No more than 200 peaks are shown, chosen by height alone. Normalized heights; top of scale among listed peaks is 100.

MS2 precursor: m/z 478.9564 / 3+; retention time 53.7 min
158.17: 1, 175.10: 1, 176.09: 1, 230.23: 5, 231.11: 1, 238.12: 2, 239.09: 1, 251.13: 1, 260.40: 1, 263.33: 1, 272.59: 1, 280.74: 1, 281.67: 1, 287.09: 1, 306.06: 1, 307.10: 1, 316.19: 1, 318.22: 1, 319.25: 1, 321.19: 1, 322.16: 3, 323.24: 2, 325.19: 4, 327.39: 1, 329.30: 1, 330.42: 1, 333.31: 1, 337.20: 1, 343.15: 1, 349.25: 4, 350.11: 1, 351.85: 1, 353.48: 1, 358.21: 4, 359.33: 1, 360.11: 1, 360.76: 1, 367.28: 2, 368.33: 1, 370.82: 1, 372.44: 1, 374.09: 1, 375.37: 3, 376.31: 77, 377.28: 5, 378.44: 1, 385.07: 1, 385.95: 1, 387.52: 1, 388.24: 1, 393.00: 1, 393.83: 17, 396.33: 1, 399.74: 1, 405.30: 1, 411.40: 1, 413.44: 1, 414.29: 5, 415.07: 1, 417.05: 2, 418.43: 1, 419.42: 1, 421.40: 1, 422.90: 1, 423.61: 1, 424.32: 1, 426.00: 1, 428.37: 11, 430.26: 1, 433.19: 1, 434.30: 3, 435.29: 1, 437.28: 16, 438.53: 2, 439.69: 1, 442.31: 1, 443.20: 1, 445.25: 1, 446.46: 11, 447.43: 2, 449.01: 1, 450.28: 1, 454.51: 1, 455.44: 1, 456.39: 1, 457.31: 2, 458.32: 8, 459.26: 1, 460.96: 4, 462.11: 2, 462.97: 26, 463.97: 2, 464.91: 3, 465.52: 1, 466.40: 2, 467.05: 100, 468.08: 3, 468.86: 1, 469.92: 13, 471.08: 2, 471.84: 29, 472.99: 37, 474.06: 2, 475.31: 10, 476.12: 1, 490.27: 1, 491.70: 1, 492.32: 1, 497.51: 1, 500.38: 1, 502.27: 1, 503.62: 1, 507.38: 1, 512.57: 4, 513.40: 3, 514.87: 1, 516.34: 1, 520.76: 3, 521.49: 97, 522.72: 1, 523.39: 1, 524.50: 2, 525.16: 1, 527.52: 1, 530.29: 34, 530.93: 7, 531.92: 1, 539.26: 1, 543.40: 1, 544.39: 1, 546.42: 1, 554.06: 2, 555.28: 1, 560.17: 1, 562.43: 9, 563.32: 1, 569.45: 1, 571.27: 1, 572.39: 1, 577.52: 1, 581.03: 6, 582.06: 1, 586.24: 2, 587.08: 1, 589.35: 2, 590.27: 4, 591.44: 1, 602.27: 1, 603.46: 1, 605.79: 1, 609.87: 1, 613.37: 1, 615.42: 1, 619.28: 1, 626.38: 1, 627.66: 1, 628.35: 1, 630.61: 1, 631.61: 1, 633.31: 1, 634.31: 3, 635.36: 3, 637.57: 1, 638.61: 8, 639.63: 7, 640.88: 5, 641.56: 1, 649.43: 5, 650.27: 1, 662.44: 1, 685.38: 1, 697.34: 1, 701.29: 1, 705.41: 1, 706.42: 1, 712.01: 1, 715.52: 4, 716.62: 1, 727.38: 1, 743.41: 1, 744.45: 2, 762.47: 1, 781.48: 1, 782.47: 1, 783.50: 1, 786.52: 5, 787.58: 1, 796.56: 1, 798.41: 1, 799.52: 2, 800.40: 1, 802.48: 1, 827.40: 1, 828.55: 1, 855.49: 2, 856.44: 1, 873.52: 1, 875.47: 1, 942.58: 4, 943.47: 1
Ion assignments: 376.31 [y(1) +K(tmt)], 475.31 [y(2) +V], 562.43 [y(3) +S], 649.43 [y(4) +S], 325.19 [y(4)^2+], 715.52 [b(5)], 786.52 [b(6) +A], 393.83 [b(6)^2+], 437.28 [b(7)^2+ +S], 530.29 [b(9)^2+ +SV], 457.31 [y(2)-H2O], 458.32 [y(2)-NH3], 349.25 [b(5)-H2O^2+], 855.49 [b(7)-H2O], 428.37 [b(7)-H2O^2+], 942.58 [b(8)-H2O], 471.84 [b(8)-H2O^2+], 521.49 [b(9)-H2O^2+], 472.99 [parent-H2O^3+], 377.28 [y(1) 13C], 459.26 [y(2)-NH3 13C], 476.12 [y(2) 13C], 563.32 [y(3) 13C], 650.27 [y(4) 13C], 716.62 [b(5) 13C], 787.58 [b(6) 13C], 856.44 [b(7)-H2O 13C], 943.47 [b(8)-H2O 13C]
Best candidate: (tmt)-LEATAASSVK(tmt) (99%)
Error: -1.5 ppm; Protein match: Anillin (ANLN, Q9NQW6); Residues: 134-143; Species: Homo sapiens; Residues the ladder does not order: L1-A5

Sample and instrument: Sample organism: Homo sapiens. Conditions of this sample: fraction: 5. The proteins were cleaved with trypsin. How were the spectra acquired? On Orbitrap Fusion Lumos, using CID. Fragment m/z values are accurate only to about 0.5.